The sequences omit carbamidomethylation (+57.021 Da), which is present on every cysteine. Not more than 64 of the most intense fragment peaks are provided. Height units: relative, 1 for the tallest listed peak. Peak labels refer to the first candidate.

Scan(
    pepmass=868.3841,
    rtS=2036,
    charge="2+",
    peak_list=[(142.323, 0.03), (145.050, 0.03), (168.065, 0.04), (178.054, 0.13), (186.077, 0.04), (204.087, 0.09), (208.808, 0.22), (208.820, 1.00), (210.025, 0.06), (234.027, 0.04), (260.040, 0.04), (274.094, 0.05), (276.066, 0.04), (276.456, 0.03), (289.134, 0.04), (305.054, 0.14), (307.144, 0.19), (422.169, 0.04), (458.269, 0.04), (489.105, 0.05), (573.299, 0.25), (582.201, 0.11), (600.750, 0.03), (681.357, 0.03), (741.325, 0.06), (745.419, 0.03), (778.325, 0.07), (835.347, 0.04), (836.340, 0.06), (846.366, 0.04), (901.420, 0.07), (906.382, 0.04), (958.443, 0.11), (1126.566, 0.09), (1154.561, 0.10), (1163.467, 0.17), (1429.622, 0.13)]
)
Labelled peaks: 307.14 [y2 +CK], 422.17 [y3 +D], 582.20 [y4 +C], 778.33 [y6 +PV], 835.35 [y7 +G], 906.38 [y8 +A], 1163.47 [y10 +PC], 458.27 [b4], 573.30 [b5 +D], 901.42 [b8 +PCA], 958.44 [b9 +G], 1154.56 [b11 +PV], 1429.62 [b13 +CD], 289.13 [y2-H2O], 1126.57 [a11]
Best candidate: TSIRDPCAGPVCDCK (firm)
Mods: only the fixed ones | Elemental formula: C68H114N22O25S3 | Calculated mass: 1734.7488 Da | Explained intensity: 40% | From protein: Voltage-dependent calcium channel subunit alpha-2/delta-1 (Cacna2d1, O08532) | Precursor neutral mass: 1734.754 Da | Residues whose order the peaks leave open: T1-R4, P6-C7, P10-V11, C14-K15

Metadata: Sample organism: Mus musculus. Sample details: material: cerebrospinal fluid. Protease for the digest: trypsin. MS instrument: Q Exactive HF | fragmentation: HCD.